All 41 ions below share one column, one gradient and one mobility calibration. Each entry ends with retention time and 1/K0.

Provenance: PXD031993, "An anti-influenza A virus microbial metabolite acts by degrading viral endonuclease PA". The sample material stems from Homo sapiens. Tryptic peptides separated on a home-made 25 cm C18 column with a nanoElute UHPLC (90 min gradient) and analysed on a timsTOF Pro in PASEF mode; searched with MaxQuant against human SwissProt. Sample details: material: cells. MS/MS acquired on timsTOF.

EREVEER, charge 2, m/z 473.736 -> 1/K0 0.805, RT 5.0 min
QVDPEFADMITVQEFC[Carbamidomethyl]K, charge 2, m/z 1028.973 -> 1/K0 1.169, RT 73.3 min
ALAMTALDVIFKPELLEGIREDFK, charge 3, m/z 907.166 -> 1/K0 1.144, RT 88.2 min
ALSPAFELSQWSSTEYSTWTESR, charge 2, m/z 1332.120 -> 1/K0 1.346, RT 81.4 min
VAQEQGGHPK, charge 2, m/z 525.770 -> 1/K0 0.870, RT 1.5 min
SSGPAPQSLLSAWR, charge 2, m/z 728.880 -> 1/K0 0.989, RT 62.0 min
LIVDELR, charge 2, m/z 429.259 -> 1/K0 0.825, RT 42.1 min
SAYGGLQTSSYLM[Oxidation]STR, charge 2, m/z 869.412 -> 1/K0 1.093, RT 39.3 min
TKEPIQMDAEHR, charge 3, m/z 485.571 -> 1/K0 0.807, RT 10.2 min
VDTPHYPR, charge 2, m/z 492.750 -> 1/K0 0.862, RT 11.8 min
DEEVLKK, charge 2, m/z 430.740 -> 1/K0 0.772, RT 7.8 min
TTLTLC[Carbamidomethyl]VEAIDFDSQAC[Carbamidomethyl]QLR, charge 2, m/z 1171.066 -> 1/K0 1.277, RT 75.3 min
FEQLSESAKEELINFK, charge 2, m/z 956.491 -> 1/K0 1.189, RT 52.0 min
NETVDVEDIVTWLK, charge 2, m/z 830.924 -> 1/K0 1.069, RT 84.0 min
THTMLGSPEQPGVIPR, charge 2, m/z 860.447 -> 1/K0 1.084, RT 35.0 min
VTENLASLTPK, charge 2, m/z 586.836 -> 1/K0 0.931, RT 36.1 min
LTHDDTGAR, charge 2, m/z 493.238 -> 1/K0 0.813, RT 5.9 min
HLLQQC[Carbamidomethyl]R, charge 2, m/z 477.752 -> 1/K0 0.835, RT 7.6 min
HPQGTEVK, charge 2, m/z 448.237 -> 1/K0 0.790, RT 3.3 min
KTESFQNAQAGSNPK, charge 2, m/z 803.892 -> 1/K0 1.034, RT 7.4 min
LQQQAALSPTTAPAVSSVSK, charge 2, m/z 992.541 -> 1/K0 1.189, RT 36.3 min
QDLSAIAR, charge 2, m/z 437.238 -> 1/K0 0.798, RT 21.2 min
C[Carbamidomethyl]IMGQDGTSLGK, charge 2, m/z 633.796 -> 1/K0 0.934, RT 24.3 min
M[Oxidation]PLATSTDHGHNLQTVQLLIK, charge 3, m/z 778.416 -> 1/K0 0.981, RT 45.9 min
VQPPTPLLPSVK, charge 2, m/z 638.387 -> 1/K0 0.945, RT 51.2 min
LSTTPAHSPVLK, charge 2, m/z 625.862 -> 1/K0 1.002, RT 17.4 min
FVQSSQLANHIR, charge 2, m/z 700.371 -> 1/K0 1.045, RT 22.7 min
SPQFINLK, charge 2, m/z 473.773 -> 1/K0 0.820, RT 39.0 min
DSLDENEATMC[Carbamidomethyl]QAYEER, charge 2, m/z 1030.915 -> 1/K0 1.162, RT 36.3 min
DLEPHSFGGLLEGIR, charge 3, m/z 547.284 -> 1/K0 0.825, RT 67.1 min
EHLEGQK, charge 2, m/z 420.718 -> 1/K0 0.770, RT 2.9 min
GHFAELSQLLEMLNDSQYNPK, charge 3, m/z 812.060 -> 1/K0 0.965, RT 83.9 min
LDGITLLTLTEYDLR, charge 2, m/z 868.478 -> 1/K0 1.127, RT 86.4 min
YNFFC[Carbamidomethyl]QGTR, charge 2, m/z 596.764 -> 1/K0 0.904, RT 39.6 min
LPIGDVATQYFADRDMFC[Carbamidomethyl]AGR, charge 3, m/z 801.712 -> 1/K0 0.992, RT 72.5 min
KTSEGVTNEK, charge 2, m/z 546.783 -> 1/K0 0.877, RT 3.4 min
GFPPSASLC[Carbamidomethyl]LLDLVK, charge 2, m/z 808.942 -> 1/K0 1.078, RT 84.2 min
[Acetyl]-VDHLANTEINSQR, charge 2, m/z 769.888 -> 1/K0 1.037, RT 35.2 min
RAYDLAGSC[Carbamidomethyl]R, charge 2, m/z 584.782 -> 1/K0 0.902, RT 10.6 min
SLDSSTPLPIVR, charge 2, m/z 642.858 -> 1/K0 0.926, RT 49.6 min
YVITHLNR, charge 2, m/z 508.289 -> 1/K0 0.868, RT 17.4 min